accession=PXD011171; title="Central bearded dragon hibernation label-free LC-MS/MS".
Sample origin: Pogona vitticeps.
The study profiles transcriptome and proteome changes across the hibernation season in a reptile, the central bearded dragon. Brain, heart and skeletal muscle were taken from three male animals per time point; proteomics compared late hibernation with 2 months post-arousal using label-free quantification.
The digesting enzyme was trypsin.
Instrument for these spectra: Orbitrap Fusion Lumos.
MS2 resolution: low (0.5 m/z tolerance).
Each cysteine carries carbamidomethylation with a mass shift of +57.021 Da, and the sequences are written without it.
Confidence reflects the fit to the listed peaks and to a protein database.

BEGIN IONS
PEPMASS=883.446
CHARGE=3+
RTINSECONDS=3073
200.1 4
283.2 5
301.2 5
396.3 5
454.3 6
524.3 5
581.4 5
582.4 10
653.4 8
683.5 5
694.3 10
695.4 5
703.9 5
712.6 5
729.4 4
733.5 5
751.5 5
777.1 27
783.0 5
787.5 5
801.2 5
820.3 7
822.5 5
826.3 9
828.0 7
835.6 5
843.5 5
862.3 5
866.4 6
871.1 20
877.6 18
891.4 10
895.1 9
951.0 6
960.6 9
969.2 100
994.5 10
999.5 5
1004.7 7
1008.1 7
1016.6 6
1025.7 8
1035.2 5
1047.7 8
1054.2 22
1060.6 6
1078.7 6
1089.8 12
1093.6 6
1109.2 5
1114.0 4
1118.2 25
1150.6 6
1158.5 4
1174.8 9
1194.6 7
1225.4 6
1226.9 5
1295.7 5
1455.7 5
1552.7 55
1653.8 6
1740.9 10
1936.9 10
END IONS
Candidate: QATLGAGLPVSTPCTTVNKVCASGMK
Match confidence: firm, 99%
PTMs: only the fixed ones | Chemical formula: C110H190N32O37S3 | Monoisotopic mass: 2647.3132 Da | Backbone bonds with an ion: 17 of 25 | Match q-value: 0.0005 | Protein match: acetyl-CoA C-acetyltransferase (ACAT1, A0A6J0UHU2) | Precursor neutral mass: 2647.316 Da | Order taken from the database: Q1-A2, P9-V10, N18-V20, C21-A22, S23-K26
Peak annotations: b2 at 200.1 | b3-H2O at 283.2 | b3 at 301.2 | b4-H2O at 396.3 | b5-NH3 at 454.3 | b6-H2O at 524.3 | b7-NH3 at 582.4 | y6 at 653.4 | b8-H2O at 694.3 | b8 at 712.6 | y14++ at 777.1 | y16++ at 871.1 | precursor-H2O+++ at 877.6 | b10-NH3 at 891.4 | y18++ at 969.2 | y9 at 994.5 | y19-H2O++ at 1016.6 | y19++ at 1025.7 | y20++ at 1054.2 | y21++ at 1089.8 | y10 at 1093.6 | y22-H2O++ at 1109.2 | b22++ at 1114.0 | y22++ at 1118.2 | y23++ at 1174.8 | y11 at 1194.6 | y24++ at 1225.4 | y12 at 1295.7 | y13 at 1455.7 | y14 at 1552.7 | y15 at 1653.8 | y16 at 1740.9 | y18 at 1936.9